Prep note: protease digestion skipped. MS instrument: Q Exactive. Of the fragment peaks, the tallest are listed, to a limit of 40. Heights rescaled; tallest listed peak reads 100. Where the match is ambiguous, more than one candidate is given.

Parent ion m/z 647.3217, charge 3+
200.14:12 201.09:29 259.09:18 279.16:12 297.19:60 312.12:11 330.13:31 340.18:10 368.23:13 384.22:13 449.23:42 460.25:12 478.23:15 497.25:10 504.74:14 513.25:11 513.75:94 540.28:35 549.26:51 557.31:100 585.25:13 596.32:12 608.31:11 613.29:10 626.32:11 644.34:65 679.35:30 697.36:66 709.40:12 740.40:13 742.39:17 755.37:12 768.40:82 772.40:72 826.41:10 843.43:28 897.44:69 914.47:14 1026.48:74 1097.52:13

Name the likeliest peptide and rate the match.
1) APRGDVTAEEAAGASPAKANG [very high, 99%]

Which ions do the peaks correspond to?
460.25 -> y5, 557.31 -> y6 +P, 279.16 -> y6++, 644.34 -> y7 +S, 772.40 -> y9 +GA, 843.43 -> y10 +A, 914.47 -> y11 +A, 497.25 -> b5, 596.32 -> b6 +V, 697.36 -> b7 +T, 768.40 -> b8 +A, 897.44 -> b9 +E, 449.23 -> b9++, 1026.48 -> b10 +E, 513.75 -> b10++, 1097.52 -> b11 +A, 549.26 -> b11++, 613.29 -> b13++ +AG, 540.28 -> y6-NH3, 626.32 -> y7-H2O, 755.37 -> y9-NH3, 826.41 -> y10-NH3, 513.25 -> y12-H2O++, 679.35 -> b7-H2O, 340.18 -> b7-H2O++, 504.74 -> b10-H2O++, 740.40 -> a8, 200.14 -> internal AK, 201.09 -> internal AE, 259.09 -> internal EE, 297.19 -> internal PAK, 312.12 -> internal AEE-H2O, 330.13 -> internal AEE, 368.23 -> internal PAKA, 384.22 -> internal SPAK

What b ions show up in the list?
b5, b6, b7, b8, b9, b10, b11 and b13.

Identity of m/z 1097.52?
m/z 1097.52 corresponds to b11, i.e. the first 11 residues (APRGDVTAEEA), charge 1+.